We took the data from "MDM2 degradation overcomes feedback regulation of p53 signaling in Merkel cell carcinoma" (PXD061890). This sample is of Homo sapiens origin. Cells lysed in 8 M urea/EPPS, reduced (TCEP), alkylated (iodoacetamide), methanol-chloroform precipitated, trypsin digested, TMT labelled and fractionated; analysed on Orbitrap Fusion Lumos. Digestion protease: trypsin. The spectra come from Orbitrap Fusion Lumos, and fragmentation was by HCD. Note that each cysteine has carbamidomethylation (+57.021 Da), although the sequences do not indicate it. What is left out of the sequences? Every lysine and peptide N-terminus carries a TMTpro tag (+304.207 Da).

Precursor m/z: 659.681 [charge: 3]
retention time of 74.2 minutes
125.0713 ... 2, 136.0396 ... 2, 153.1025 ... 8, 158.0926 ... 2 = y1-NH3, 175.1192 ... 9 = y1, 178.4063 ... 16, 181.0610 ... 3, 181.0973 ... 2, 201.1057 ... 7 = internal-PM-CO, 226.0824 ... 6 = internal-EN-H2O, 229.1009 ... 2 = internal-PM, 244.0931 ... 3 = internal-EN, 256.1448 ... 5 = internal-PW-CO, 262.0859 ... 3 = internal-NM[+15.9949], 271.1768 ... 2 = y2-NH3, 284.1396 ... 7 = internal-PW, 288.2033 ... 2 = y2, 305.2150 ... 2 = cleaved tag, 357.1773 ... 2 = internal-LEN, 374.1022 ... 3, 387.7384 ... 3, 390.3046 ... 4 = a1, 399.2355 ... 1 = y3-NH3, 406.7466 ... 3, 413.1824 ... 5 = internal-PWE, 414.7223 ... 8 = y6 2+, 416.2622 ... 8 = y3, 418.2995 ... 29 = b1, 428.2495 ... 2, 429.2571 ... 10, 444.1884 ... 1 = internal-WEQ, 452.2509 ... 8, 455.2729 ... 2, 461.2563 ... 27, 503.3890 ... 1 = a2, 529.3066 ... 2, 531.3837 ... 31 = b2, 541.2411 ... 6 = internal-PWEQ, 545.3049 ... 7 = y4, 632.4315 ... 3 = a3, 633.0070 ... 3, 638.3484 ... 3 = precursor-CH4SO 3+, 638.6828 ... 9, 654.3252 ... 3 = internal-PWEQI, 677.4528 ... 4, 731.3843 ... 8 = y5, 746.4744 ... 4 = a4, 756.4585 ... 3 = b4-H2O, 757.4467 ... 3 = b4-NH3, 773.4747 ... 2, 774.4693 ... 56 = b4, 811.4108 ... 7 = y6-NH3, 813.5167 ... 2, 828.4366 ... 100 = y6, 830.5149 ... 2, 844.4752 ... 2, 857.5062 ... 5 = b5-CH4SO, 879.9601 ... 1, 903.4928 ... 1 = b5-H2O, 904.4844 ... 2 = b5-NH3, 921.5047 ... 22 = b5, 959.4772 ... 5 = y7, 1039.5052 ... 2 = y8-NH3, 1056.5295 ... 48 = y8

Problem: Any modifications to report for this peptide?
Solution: Yes (oxidation on M5).

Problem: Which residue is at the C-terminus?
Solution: R, arginine.

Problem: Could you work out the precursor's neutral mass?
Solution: Mass (neutral) 1976.021 Da, computed as (m/z − 1.00728) × 3.

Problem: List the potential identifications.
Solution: LLENM[+15.9949]PMPWEQIR
P(correct): 99%

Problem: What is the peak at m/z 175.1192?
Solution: Ion: y1. m/z: 175.1192. Corresponds to the last residue (R), charge 1+.